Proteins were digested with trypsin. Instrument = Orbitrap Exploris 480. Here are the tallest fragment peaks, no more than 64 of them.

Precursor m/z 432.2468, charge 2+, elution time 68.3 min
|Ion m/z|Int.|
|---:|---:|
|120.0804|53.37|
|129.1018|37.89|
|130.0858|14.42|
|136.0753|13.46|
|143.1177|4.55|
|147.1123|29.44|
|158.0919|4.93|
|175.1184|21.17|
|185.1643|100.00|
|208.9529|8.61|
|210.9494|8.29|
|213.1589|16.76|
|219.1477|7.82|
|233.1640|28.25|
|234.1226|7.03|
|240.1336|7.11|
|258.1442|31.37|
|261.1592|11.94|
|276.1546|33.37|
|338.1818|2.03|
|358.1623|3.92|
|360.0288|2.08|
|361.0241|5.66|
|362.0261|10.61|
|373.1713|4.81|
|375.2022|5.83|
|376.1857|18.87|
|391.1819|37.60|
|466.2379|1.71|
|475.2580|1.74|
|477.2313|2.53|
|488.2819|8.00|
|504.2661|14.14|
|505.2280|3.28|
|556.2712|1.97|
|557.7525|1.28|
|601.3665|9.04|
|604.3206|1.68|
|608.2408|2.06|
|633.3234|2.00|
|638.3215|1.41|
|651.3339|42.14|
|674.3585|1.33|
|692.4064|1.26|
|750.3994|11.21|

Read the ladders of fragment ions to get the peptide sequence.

With m/z 432.2468 and charge 2+, the precursor has a neutral mass of 862.479 Da.

Series: y; read from: C-terminus; start: water plus a proton (19.018):
y1 147.1123: +128.0945 = K
y2 276.1546: +129.0423 = E
y3 391.1819: +115.0273 = D
y4 504.2661: +113.0842 = L/I
y5 651.3339: +147.0678 = F
y6 750.3994: +99.0655 = V
The whole peptide (MH+) lies 113.09 above the last y ion, matching L/I

Calculated mass 862.480 Da; matched peptide LVFIDEK. Caveat: nothing in these steps tells L from I.

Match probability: 0.98
Peak assignments:
- 185.1643: a2
- 120.0804: immonium F
- 651.3339: y5
- 129.1018: y1-H2O
- 391.1819: y3
- 276.1546: y2
- 258.1442: y2-H2O
- 147.1123: y1
- 233.1640: FI-CO internal
- 376.1857: FID internal
- 213.1589: b2
- 130.0858: y1-NH3
- 504.2661: y4
- 261.1592: FI internal
- 750.3994: y6
- 373.1713: y3-H2O
- 358.1623: IDE internal
- 505.2280: FIDE internal
- 633.3234: y5-H2O